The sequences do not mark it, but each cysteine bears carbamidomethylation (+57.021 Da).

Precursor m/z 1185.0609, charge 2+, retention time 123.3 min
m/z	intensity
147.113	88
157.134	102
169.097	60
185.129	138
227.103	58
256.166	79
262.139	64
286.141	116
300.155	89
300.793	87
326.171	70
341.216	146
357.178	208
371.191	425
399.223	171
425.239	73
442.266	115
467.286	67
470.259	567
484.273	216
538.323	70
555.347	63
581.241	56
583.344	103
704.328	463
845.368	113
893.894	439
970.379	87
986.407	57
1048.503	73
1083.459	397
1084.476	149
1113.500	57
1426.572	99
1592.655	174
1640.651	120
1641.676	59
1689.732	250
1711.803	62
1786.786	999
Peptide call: AIVDALPPPCESACALPMDVDK (0.90)
Mods: only the fixed ones; Molecular formula: C101H165N25O34S3; Monoisotopic mass: 2368.1113 Da; Mass error: -1.7 ppm; Explained intensity: 58%; Bond coverage: 8 of 21; Neutral mass: 2368.107 Da
Fragment annotation: 147.113: y1, 157.134: a2, 185.129: b2, 262.139: y2, 286.141: int VDA, 300.155: int DAL, 399.223: b4, 442.266: a5, 470.259: b5, 555.347: a6, 581.241: int PPPCE, 583.344: b6, 704.328: y6, 845.368: y15^2+, 893.894: y16^2+, 1689.732: y15, 1786.786: y16

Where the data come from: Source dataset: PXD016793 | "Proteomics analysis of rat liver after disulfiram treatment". The sample is from Rattus norvegicus. Experimental condition: strain: Sprague-Dawley; material: liver; treatment: none (standard diet alone); dose: 0 mg/kg body weight; medium: standard diet; time: 12 weeks. The peptides come from proteins digested with trypsin. Instrument: Q Exactive; fragmentation: HCD.